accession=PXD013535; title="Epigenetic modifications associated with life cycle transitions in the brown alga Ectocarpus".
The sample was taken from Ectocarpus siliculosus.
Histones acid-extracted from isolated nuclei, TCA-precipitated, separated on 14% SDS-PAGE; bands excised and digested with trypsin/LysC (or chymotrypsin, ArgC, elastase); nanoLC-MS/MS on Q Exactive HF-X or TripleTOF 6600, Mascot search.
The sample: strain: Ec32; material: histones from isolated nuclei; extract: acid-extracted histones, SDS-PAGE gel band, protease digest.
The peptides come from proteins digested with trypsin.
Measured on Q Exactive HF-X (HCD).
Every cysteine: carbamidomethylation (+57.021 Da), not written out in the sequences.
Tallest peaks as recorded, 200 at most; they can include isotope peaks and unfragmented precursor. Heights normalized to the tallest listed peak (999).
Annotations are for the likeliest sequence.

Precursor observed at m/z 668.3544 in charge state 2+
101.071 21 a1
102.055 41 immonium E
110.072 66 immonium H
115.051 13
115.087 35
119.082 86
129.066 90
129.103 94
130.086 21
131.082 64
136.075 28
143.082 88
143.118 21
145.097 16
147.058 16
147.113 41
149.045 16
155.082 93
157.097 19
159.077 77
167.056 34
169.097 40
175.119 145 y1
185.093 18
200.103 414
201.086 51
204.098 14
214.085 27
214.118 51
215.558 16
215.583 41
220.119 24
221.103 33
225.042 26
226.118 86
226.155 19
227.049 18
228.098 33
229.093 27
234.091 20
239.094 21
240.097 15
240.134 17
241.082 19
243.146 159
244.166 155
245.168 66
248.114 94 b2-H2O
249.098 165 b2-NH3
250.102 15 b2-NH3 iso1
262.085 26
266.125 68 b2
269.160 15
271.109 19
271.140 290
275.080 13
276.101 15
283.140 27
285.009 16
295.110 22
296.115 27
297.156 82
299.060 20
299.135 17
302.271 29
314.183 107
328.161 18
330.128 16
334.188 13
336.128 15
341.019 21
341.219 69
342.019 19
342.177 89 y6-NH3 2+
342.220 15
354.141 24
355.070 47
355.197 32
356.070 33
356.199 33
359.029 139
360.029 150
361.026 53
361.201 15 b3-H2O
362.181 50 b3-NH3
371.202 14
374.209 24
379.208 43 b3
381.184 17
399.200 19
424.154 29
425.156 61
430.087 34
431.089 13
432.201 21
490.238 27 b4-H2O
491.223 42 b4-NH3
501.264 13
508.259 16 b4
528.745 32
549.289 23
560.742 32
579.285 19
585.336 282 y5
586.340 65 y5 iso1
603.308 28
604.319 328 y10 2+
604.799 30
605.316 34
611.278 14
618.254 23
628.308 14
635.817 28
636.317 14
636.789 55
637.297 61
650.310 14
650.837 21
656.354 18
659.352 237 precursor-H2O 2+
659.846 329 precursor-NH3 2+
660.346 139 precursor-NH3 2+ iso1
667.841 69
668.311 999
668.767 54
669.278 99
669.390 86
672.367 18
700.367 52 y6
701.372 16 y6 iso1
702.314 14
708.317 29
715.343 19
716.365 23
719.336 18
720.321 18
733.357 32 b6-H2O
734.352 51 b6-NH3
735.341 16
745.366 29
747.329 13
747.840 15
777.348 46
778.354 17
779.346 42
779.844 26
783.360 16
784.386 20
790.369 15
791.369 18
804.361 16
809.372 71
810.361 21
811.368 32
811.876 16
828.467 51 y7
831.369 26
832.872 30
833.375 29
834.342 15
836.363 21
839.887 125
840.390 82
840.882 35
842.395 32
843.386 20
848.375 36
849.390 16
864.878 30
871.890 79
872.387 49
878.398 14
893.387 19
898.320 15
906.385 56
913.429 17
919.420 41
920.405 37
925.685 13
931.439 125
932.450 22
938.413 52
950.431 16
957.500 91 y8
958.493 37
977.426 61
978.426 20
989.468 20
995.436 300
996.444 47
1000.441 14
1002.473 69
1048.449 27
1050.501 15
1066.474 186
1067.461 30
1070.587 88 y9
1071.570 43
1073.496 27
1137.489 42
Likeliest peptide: QHIEKDPALER (confident)
PTMs: none
Calculated monoisotopic mass: 1334.6943 Da
Error: -0.0 ppm
Explained intensity: 24%
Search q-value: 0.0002
Order not fixed by the main ion series: P7-E10